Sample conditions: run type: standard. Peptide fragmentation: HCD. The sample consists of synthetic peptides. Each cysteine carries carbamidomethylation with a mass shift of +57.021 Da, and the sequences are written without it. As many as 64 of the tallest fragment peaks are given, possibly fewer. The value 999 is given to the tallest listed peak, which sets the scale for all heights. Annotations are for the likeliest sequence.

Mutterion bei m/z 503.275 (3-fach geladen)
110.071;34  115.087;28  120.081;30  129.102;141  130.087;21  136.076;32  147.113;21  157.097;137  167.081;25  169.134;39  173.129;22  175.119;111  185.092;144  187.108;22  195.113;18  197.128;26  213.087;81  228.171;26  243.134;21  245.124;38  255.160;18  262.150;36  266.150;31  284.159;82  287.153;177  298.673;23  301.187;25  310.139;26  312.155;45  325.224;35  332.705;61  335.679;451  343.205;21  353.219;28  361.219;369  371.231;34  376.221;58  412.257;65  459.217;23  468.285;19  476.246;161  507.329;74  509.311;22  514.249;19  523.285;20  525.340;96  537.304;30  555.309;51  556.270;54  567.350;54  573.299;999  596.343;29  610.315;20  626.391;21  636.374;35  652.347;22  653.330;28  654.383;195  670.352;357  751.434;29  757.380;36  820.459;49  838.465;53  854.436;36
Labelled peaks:
175.12 y1
262.15 y2
361.22 y3
476.25 y4
573.30 y5
287.15 y5++
670.35 y6
335.68 y6++
757.38 y7
854.44 y8
185.09 b2
284.16 b3
412.26 b4
525.34 b5
654.38 b6
751.43 b7
376.22 b7++
838.47 b8
245.12 y2-NH3
343.21 y3-H2O
459.22 y4-NH3
556.27 y5-NH3
652.35 y6-H2O
653.33 y6-NH3
167.08 b2-H2O
266.15 b3-H2O
507.33 b5-H2O
636.37 b6-H2O
820.46 b8-H2O
157.10 a2
626.39 a6
169.13 PV-CO internal
187.11 VS internal
195.11 PP internal
197.13 PV internal
213.09 PD internal
228.17 VK internal
243.13 LE internal
310.14 PPD internal
312.16 PDV internal
325.22 PVK internal
353.22 KLE-H2O internal
371.23 KLE internal
468.29 KLEP internal
567.35 PVKLE internal
Sequences that fit: {"SPVKLEPSPPDVSR": "99%"}
PTMs: none
Formula: C66H110N18O22
Bonds covered: 12 of 13
Measured neutral mass: 1506.803 Da
Stretches of unproven order: S1-P2